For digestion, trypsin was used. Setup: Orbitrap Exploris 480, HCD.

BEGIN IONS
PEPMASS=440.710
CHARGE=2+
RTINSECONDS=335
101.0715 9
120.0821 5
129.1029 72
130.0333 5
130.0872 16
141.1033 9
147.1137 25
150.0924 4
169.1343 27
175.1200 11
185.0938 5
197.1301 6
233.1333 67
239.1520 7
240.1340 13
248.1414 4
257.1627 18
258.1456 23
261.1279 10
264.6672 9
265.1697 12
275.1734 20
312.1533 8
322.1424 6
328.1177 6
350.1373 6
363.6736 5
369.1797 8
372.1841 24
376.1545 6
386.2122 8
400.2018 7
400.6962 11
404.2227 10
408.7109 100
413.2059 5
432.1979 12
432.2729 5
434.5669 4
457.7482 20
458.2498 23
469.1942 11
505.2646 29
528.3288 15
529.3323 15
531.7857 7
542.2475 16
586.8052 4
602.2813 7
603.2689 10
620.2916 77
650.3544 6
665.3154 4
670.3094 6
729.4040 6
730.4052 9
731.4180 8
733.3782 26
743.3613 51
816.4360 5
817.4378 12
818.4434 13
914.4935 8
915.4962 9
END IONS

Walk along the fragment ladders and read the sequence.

With a charge of 2+, the precursor at m/z 440.710 amounts to 879.405 Da as a neutral molecule.

Start at 19.018 (water plus a proton) and follow the y series from the C-terminus:
y1 147.1137: +128.0959 = K
y2 275.1734: +128.0597 = Q
y4 505.2646: +230.0912 = a gap, perhaps E + T, or M + V
y5 620.2916: +115.0270 = D
y6 733.3782: +113.0866 = L/I
Step from the final y ion to the whole peptide (MH+): 147.03 = M(+15.99)

Here is the b series, read from the N-terminus and starting from a proton (1.007):
b2 261.1279: +260.1206 = a gap, perhaps L/I + M(+15.99), or P + Y
b3 376.1545: +115.0266 = D

Partial sequence: M(+15.99)LD<230.0912>QK. Mass does not tell L from I, so L stands for either.

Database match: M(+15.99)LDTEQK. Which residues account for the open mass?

The gap of 230.0912 is TE, calculated 230.090.
The whole peptide comes to 879.401 Da, against 879.405 measured.

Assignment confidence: very strong
Assignments:
101.0715	Imm-Q
129.1029	y1-H2O
130.0872	y1-NH3
147.1137	y1
197.1301	b2-CH4SO
233.1333	a2
257.1627	y2-H2O
258.1456	y2-NH3
261.1279	b2
275.1734	y2
376.1545	b3
408.7109	prec-CH4SO++
413.2059	b4-CH4SO
432.1979	prec-NH3++
505.2646	y4
542.2475	b5-CH4SO
602.2813	y5-H2O
603.2689	y5-NH3
620.2916	y5
670.3094	b6-CH4SO
733.3782	y6